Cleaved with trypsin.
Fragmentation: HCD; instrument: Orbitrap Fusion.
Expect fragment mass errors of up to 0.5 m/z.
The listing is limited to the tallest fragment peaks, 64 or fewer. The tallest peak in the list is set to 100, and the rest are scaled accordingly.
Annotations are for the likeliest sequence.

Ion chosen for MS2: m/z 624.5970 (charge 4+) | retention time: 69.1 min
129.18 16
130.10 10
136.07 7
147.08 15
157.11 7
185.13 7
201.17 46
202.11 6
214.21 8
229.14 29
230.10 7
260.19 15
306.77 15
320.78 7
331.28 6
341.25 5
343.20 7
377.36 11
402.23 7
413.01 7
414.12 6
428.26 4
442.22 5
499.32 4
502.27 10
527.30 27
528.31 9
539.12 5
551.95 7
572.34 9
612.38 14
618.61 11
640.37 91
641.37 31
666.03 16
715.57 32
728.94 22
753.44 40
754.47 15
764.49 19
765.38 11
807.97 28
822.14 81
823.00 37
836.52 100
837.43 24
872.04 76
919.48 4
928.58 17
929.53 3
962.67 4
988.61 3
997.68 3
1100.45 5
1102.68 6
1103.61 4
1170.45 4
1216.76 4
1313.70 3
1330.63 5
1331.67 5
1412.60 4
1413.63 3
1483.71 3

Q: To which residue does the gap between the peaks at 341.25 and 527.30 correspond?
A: Gap: 186.05 | Match: tryptophan (W) | Residue mass: 186.08

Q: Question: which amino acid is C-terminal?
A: It is lysine (K).

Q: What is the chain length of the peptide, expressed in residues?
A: It has 23 residues.

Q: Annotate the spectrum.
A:
ion	m/z
a1 or y1-18	129.18
y1	147.08
y2	260.19
b5^2	320.78
b3	341.25
b6^2	377.36
y7^2	402.23
a4	499.32
y4	502.27
b4	527.30
b4+i	528.31
a5	612.38
b5	640.37
b5+i	641.37
y13^2	728.94
b6	753.44
b6+i	754.47
y14^2	764.49
y15^2	807.97
y16^2	836.52
y17^2	872.04
y18-18^2	919.48
y18^2	928.58
b19-18^2	988.61
b19^2	997.68
y10	1100.45

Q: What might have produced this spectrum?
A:
* RALWLLAGSASRLPEAGEDLELK (confidence 99%)